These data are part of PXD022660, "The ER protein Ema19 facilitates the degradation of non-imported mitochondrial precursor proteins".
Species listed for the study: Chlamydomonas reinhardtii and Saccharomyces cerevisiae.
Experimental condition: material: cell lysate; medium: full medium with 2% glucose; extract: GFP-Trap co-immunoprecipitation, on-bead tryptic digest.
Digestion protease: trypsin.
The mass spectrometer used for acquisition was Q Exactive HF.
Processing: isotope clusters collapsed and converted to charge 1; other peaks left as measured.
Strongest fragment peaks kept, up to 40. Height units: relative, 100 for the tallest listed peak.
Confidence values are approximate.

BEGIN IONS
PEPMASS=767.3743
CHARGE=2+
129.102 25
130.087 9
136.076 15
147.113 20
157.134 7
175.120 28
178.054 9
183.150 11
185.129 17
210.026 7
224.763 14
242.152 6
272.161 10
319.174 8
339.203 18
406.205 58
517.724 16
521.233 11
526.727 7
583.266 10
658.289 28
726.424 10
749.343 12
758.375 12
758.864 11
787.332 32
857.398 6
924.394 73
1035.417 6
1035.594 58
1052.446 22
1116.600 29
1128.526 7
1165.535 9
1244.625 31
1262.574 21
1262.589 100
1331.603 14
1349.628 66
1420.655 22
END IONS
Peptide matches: {"IASPIQHEHDSGSR": 0.99}
PTMs: none
Theoretical neutral mass: 1532.7332 Da
Bond coverage: 12 of 13
Order not fixed by the main ion series: G12-S13
Assigned peaks:
mz,ion
157.134,a2
175.120,y1
185.129,b2
242.152,internal IQ
272.161,b3
319.174,y3
339.203,internal PIQ
406.205,y4
517.724,y9-H2O++
521.233,y5
526.727,y9++
583.266,y10++
658.289,y6
758.375,prec-H2O++
758.864,prec-NH3++
787.332,y7
924.394,y8
1035.417,y9-NH3
1052.446,y9
1128.526,b10
1165.535,y10
1262.589,y11
1331.603,y12-H2O
1349.628,y12
1420.655,y13